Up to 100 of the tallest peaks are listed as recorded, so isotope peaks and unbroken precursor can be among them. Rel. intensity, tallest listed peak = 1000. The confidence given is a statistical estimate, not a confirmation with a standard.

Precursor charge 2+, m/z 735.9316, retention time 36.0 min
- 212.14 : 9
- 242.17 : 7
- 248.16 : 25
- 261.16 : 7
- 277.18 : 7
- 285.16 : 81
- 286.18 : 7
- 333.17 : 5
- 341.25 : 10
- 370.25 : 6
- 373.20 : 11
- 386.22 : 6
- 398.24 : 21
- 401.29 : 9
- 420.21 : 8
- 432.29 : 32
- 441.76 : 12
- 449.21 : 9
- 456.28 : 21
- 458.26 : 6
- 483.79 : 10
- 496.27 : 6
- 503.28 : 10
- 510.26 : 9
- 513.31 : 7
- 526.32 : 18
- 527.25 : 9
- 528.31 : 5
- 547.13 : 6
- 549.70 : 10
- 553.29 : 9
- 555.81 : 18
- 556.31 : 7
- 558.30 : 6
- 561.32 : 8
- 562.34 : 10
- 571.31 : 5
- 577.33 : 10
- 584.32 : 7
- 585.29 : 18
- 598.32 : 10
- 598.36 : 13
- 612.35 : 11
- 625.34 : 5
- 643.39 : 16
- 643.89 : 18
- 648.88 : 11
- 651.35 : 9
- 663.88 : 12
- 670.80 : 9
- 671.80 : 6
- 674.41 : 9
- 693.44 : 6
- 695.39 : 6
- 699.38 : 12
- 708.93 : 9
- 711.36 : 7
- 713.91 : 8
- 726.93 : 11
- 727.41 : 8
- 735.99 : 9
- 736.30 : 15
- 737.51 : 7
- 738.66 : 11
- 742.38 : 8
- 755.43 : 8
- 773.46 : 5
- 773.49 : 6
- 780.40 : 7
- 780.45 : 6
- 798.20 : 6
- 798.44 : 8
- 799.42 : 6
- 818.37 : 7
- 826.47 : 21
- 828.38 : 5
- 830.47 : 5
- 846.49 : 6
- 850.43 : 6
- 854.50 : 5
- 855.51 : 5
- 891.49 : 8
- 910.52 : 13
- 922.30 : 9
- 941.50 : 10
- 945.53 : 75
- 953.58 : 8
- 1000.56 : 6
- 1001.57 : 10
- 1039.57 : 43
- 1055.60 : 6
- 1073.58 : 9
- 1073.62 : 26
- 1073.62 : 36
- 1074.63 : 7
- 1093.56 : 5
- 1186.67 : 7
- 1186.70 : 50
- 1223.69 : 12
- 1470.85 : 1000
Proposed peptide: GQVLKGDVLEAITK
Confidence: 99%
PTMs: none | Molecular formula: C65H115N17O21 | Calculated monoisotopic mass: 1469.8453 Da | Precursor mass error: +2.2 ppm | Explained intensity: 69% | Protein: Dihydrolipoyllysine-residue succinyltransferase component of 2-oxoglutarate dehydrogenase complex (sucB, Q57AX6) | Measured neutral mass: 1469.849 Da
Annotation: 248.16 y2; 432.29 y4; 561.32 y5; 674.41 y6; 945.53 y9; 1073.62 y10; 1186.70 y11; 643.39 y12^2; 285.16 b3; 398.24 b4; 1039.57 b10; 555.81 b11^2; 1223.69 b12; 612.35 b12^2; 528.31 y10-18^2; 370.25 a4; 726.93 parent-18^2; 727.41 parent-17^2; 1470.85 parent; 556.31 b11^2 M+1; 643.89 y12^2 M+1; 1074.63 y10 M+1

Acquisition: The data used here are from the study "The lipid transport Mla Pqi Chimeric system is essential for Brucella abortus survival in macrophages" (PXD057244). The sample derives from Brucella abortus. The sample: material: cell lysate; extract: Strep-tag affinity pull-down of MpcA (MagStrep XT beads). The enzyme used for digestion was trypsin. The mass spectrometer was timsTOF Pro.